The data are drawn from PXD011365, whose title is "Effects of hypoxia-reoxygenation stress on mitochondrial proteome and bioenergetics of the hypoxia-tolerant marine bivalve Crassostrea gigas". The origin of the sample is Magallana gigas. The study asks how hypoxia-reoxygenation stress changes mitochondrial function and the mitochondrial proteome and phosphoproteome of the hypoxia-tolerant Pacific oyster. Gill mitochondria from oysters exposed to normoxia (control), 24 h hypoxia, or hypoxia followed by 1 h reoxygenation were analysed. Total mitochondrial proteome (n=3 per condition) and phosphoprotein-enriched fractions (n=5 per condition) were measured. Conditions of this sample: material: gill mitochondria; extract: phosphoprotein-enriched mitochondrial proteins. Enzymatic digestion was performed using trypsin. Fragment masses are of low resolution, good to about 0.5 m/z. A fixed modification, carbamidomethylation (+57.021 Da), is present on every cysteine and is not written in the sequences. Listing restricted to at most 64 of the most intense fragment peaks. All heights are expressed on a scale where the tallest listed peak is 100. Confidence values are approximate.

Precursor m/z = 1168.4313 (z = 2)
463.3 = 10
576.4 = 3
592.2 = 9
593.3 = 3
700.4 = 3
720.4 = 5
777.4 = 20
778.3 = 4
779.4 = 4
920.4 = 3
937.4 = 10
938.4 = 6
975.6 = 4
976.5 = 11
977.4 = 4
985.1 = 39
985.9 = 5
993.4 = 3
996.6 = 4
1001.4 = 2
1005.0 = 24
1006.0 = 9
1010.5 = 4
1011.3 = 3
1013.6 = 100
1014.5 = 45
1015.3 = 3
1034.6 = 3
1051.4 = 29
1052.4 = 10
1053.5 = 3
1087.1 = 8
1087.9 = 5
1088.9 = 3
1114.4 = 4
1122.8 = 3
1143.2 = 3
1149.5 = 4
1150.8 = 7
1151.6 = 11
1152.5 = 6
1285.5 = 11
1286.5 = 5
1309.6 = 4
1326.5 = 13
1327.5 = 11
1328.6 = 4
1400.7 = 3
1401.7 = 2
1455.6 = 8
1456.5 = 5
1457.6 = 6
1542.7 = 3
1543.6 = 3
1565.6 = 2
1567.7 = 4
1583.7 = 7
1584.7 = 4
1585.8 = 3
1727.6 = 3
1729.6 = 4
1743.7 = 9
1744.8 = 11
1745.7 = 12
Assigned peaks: y3 463.3; y4 592.2; y5 720.4; y6 777.4; y7 937.4; y8 1051.4; y10 1326.5; y11 1455.6; y12 1583.7; y13 1743.7; y15++ 985.1; y16++ 1013.6; y17++ 1087.1; b5 593.3; b8 1010.5; b10 1285.5; y7-NH3 920.4; y9-NH3 1149.5; y10-NH3 1309.6; y12-H2O 1565.6; b5-NH3 576.4; b8-NH3 993.4; b14-NH3 1727.6; y6 isotope 778.3; y7 isotope 938.4; b8 isotope 1011.3; y8 isotope 1052.4; b10 isotope 1286.5; y10 isotope 1327.5; y11 isotope 1456.5; y12 isotope 1584.7
Suggested sequence: YFGPQCQECDNCGQEQCR
Match probability: 99%
Modified residues: only the fixed ones
Calculated monoisotopic mass: 2334.8511 Da
Precursor error: -1.3 ppm
Matched intensity: 62%
Measured neutral mass: 2334.848 Da
Residues whose order the peaks leave open: P4-Q5, C9-D10, Q16-R18